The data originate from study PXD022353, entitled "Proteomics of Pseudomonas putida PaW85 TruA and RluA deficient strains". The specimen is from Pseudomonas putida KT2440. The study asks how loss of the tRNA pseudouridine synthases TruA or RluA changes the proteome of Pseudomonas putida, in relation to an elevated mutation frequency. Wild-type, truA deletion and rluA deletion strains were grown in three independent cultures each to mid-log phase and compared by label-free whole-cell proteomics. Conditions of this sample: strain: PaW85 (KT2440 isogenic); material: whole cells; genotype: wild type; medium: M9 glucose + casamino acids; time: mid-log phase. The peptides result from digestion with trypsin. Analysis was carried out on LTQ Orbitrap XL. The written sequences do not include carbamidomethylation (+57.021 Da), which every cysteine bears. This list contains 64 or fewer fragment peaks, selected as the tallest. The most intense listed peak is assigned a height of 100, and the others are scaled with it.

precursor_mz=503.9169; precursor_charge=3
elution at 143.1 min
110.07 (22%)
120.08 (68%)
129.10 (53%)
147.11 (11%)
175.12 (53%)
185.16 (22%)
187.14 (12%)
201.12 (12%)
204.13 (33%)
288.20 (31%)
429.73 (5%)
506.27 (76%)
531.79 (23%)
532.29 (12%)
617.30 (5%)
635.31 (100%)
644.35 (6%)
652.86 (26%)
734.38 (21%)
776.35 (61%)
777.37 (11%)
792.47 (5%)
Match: KQGEFGEVESMLR
Chance of being right: 0.90
Modified residues: none
Intensity explained: 62%
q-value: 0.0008
Protein: Uncharacterized protein (PP_2292, Q88KJ8)
Protein positions: 147-159
Observed mass: 1508.729 Da
Stretches of unproven order: K1-E7, S10-M11
Interpreted peaks: 120.08 = b2-H2O++, 175.12 = y1, 288.20 = y2, 506.27 = y4, 617.30 = y5-H2O, 635.31 = y5, 734.38 = y6, 776.35 = b7